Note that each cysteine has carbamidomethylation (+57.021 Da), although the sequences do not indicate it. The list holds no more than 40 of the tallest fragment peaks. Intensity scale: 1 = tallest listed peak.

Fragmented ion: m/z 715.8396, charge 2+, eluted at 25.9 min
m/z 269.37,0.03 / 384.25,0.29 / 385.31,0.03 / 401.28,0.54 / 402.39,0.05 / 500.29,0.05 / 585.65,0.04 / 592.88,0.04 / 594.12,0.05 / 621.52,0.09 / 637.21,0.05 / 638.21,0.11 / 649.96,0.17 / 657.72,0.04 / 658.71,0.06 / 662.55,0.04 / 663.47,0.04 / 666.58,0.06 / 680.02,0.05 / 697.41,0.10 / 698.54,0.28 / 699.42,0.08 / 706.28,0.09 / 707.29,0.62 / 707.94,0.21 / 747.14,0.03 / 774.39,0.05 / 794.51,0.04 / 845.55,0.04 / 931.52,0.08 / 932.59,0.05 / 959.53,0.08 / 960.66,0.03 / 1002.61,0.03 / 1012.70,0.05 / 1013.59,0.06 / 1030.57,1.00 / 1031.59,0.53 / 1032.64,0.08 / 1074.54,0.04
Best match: VGSLDNAHHVPGGGN, 0.99
Modified residues: none; Calculated monoisotopic mass: 1429.6698 Da; Bond coverage: 12 of 14; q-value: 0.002; Protein's organism: Mus musculus; Neutral mass: 1429.665 Da; Specificity: one end was not made by the enzyme; Order taken from the database: S3-L4, P11-G12
Ion assignments: 384.25 y5-17 | 385.31 y5-17 M+1 | 401.28 y5 | 402.39 y5 M+1 | 500.29 y6 | 592.88 b12^2+ | 621.52 b13^2+ | 638.21 y13^2+ | 649.96 b14^2+ | 666.58 y14^2+ | 707.29 p-18^2+ | 774.39 y8 | 794.51 b8 | 845.55 y9 | 931.52 b9 | 932.59 b9 M+1 | 959.53 y10 | 960.66 y10 M+1 | 1002.61 a10 | 1013.59 b10-17 | 1030.57 b10 | 1031.59 b10 M+1 | 1074.54 y11

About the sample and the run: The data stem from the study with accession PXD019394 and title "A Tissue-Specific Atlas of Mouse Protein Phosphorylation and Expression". Organism(s): Mus musculus. The sample: run type: fraction series; material: brain; extract: whole proteome, in-gel tryptic digest; fraction: 2. Proteins were proteolysed with trypsin. MS/MS on LTQ Orbitrap, fragmentation by CID. Fragments were measured at unit resolution, so match them within 0.5 m/z.